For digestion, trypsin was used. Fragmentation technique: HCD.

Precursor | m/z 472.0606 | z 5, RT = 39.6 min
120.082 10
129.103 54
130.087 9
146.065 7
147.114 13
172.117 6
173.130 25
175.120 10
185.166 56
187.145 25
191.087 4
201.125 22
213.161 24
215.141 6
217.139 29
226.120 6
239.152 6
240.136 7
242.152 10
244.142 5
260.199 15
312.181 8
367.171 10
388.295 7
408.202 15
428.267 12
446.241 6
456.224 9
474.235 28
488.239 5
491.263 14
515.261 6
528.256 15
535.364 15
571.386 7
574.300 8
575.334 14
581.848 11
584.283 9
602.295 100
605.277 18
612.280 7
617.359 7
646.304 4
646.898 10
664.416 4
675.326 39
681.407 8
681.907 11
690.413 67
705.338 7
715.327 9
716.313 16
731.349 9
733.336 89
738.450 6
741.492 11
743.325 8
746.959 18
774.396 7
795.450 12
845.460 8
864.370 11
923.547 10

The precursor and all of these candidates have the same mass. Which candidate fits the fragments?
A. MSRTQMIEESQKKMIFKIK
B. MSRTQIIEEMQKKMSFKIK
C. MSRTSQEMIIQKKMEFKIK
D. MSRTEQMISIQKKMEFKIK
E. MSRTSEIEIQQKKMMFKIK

Option D. The counts of b and y ions that match are 5 for A, 4 for B, 8 for C, 13 for D and 4 for E.

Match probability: 0.99
Identified fragments:
147.114,y1
260.199,y2
388.295,y3
535.364,y4
795.450,y6
923.547,y7
646.898,y10(2+)
690.413,y11(2+)
746.959,y12(2+)
605.277,b5
733.336,b6
367.171,b6(2+)
864.370,b7
129.103,y1-18
130.087,y1-17
681.407,y11-18(2+)
681.907,y11-17(2+)
738.450,y12-17(2+)
715.327,b6-18
716.313,b6-17
191.087,a2
705.338,a6
474.235,internal SRTE
515.261,internal RTEQ
120.082,imm. F